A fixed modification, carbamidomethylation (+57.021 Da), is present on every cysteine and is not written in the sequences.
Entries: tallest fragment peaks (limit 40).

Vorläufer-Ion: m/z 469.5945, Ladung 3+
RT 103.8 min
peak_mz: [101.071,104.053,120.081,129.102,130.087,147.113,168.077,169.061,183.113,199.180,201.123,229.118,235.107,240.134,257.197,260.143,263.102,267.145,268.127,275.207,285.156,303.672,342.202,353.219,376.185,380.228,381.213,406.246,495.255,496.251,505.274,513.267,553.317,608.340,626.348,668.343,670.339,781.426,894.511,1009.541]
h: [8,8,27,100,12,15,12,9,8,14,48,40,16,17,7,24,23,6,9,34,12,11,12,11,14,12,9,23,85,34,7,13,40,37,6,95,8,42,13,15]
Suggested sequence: QGVLDLIDFMKK
Match confidence: 0.99
Modifications: none
Molecular formula: C64H107N15O18S
Theoretical neutral mass: 1405.7639 Da
Precursor mass error: -1.6 ppm
Intensity explained: 89%
Backbone bonds with an ion: 9 of 11
Protein's organism: Streptococcus mutans
Order not fixed by the main ion series: Q1-V3
Fragment ions:
101.071,a1
104.053,imm M
120.081,imm F
129.102,y1-H2O
130.087,y1-NH3
147.113,y1
168.077,b2-H2O
169.061,b2-NH3
201.123,LD-CO internal
229.118,LD internal
235.107,DF-CO internal
257.197,y2-H2O
260.143,MK internal
263.102,DF internal
267.145,b3-H2O
268.127,b3-NH3
275.207,y2
285.156,b3
342.202,LDL internal
376.185,IDF internal
380.228,b4-H2O
381.213,b4-NH3
406.246,y3
495.255,b5-H2O
505.274,y8^2
513.267,b5
553.317,y4
608.340,b6-H2O
626.348,b6
668.343,y5
781.426,y6
894.511,y7
1009.541,y8

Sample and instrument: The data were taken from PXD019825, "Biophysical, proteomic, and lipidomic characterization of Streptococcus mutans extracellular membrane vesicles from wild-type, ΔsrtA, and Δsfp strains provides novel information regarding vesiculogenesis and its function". Sample organism: Streptococcus mutans serotype C. The sample: material: cytoplasmic membrane; medium: Terleckyj defined medium; genotype: wild type. The protease used was trypsin. Mass spectrometer: Q Exactive HF.